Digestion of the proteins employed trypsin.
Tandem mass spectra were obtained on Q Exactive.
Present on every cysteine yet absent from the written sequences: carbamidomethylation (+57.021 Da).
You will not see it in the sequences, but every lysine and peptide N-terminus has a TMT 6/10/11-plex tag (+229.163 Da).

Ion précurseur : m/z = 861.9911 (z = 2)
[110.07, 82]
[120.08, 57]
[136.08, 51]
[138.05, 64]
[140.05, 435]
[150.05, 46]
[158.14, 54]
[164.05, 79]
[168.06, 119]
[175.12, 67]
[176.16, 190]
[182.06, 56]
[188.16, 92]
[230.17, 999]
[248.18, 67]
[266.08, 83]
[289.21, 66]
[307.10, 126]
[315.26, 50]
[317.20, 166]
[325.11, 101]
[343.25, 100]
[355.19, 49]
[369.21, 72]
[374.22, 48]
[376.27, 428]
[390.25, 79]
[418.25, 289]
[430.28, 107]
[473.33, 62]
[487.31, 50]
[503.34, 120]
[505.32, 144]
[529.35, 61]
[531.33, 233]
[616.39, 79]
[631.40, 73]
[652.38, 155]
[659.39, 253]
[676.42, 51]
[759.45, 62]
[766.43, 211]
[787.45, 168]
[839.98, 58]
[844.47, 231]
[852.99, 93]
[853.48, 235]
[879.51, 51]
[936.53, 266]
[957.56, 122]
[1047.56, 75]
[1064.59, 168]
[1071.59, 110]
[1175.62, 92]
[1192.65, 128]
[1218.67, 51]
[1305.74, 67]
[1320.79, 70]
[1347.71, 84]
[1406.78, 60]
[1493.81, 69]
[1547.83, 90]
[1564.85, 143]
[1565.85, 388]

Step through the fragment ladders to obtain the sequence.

Neutral precursor mass: 1721.968 Da, from m/z 861.9911 at charge 2+.

The y-ion series, read from the C-terminus, with a start of 19.018 (water plus a proton):
y1 376.27: +357.25 = K(+229.16)
y2 505.32: +129.05 = E
y3 652.38: +147.06 = F
y4 766.43: +114.05 = N
y5 879.51: +113.08 = L/I
y6 936.53: +57.02 = G
y7 1064.59: +128.06 = Q
y8 1192.65: +128.06 = Q
y9 1305.74: +113.09 = L/I
y10 1406.78: +101.04 = T
Remaining mass between the last y ion and MH+: 316.19 = S with the terminal +229.16

b series | from N-terminus | start H+ (1.007):
b1 317.20: +316.19 = S with the terminal +229.16
b2 418.25: +101.05 = T
b3 531.33: +113.08 = L/I
b4 659.39: +128.06 = Q
b5 787.45: +128.06 = Q
b6 844.47: +57.02 = G
b7 957.56: +113.09 = L/I
b8 1071.59: +114.03 = N
b9 1218.67: +147.08 = F
b10 1347.71: +129.04 = E
Whole peptide (MH+, less water) minus the last b ion: 357.25 = K(+229.16)

The spectrum is assigned to STIQQGINFEK, calculated mass 1721.972 Da. The ladders do not distinguish L from I.

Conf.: 99%
Explained peaks: imm F = 120.08 | whole tag = 230.17 | a_1 = 289.21 | b_1 = 317.20 | y_1 = 376.27 | a_2 = 390.25 | b_2 = 418.25 | y_2-H2O = 487.31 | a_3 = 503.34 | y_2 = 505.32 | b_3 = 531.33 | a_4 = 631.40 | y_3 = 652.38 | b_4 = 659.39 | a_5 = 759.45 | y_4 = 766.43 | b_5 = 787.45 | b_6 = 844.47 | p-H2O++ = 852.99 | p-NH3++ = 853.48 | y_5 = 879.51 | y_6 = 936.53 | b_7 = 957.56 | y_7-NH3 = 1047.56 | y_7 = 1064.59 | b_8 = 1071.59 | y_8-NH3 = 1175.62 | y_8 = 1192.65 | b_9 = 1218.67 | y_9 = 1305.74 | b_10 = 1347.71 | y_10 = 1406.78